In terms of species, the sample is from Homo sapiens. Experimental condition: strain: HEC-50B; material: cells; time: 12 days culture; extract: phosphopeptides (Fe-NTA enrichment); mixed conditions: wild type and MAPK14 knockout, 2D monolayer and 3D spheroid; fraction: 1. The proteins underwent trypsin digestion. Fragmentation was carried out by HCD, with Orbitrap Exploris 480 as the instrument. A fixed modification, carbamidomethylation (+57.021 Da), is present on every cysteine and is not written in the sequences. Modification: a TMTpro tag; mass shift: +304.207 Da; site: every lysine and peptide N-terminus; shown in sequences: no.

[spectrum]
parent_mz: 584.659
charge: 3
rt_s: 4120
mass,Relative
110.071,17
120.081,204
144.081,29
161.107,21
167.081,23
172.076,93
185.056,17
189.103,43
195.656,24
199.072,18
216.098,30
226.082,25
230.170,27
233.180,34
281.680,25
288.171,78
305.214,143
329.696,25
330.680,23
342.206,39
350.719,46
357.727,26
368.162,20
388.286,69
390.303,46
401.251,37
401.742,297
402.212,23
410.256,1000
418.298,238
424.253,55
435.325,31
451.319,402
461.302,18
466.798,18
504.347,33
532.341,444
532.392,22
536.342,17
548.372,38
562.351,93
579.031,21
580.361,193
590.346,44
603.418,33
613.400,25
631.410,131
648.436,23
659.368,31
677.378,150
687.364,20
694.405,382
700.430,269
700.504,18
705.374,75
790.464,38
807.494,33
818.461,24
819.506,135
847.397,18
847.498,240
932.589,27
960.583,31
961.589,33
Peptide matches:
#1 LNVS[Phospho]FINEK - 0.99
Formula: C64[13C]14H129N14[15N]4O24P | Monoisotopic mass: 1750.9516 Da | Matched intensity: 54% | Backbone bonds with an ion: 7 of 8 | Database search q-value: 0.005 | Neutral mass: 1750.955 Da | Peptide ends: one end was not made by the enzyme
Fragment ions: 120.081 immonium F, 281.680 y2-H2O(2+), 305.214 whole tag, 390.303 a1, 418.298 b1, 451.319 y1, 504.347 a2, 532.341 b2, 562.351 y2-H2O, 580.361 y2, 603.418 a3, 613.400 b3-H2O, 631.410 b3, 677.378 y3-NH3, 694.405 y3, 700.430 b4-H3PO4, 790.464 y4-NH3, 807.494 y4, 847.498 b5-H3PO4, 960.583 b6-H3PO4, 961.589 b6-H3PO4+i